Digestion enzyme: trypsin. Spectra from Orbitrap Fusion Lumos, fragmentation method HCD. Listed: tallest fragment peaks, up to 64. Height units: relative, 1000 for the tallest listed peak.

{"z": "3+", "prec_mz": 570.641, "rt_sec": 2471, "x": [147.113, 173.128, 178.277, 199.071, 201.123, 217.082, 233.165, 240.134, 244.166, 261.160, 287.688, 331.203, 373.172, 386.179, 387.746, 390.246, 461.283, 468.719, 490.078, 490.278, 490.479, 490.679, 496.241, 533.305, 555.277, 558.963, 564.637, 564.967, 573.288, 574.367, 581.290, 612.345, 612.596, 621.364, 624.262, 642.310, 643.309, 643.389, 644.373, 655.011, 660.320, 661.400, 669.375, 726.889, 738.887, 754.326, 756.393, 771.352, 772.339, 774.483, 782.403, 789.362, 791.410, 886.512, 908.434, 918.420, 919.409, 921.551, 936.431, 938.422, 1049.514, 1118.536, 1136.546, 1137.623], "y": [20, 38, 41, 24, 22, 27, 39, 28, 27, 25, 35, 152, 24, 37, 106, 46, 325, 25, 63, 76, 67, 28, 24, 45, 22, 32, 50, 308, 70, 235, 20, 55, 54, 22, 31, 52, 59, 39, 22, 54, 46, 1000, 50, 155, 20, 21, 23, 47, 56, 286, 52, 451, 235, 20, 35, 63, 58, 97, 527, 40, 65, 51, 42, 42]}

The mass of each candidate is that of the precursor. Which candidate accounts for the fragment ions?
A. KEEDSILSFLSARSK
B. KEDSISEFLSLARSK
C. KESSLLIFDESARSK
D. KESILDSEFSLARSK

B, which is KEDSISEFLSLARSK.

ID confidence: confident, 99%
Peak assignments:
ion	m/z
y1	147.11
y3	390.25
y4	461.28
y5	574.37
y5++	287.69
y6	661.40
y6++	331.20
y7	774.48
y7++	387.75
y8	921.55
y10	1137.62
y12++	669.38
y13++	726.89
y14++	791.41
b3	373.17
b5	573.29
b6	660.32
b7	789.36
b8	936.43
b8++	468.72
b9	1049.51
b10	1136.55
b13++	738.89
b14++	782.40
y6-H2O	643.39
y6-NH3	644.37
b2-H2O	240.13
b5-H2O	555.28
b6-H2O	642.31
b7-H2O	771.35
b7-NH3	772.34
b7-H2O++	386.18
b8-H2O	918.42
b8-NH3	919.41
b10-H2O	1118.54
a8	908.43
parent-H2O+++	564.64
parent-NH3+++	564.97
int(SI-CO)	173.13
int(SE-H2O)	199.07
int(SI)	201.12
int(SE)	217.08
int(FL-CO)	233.17
int(FL)	261.16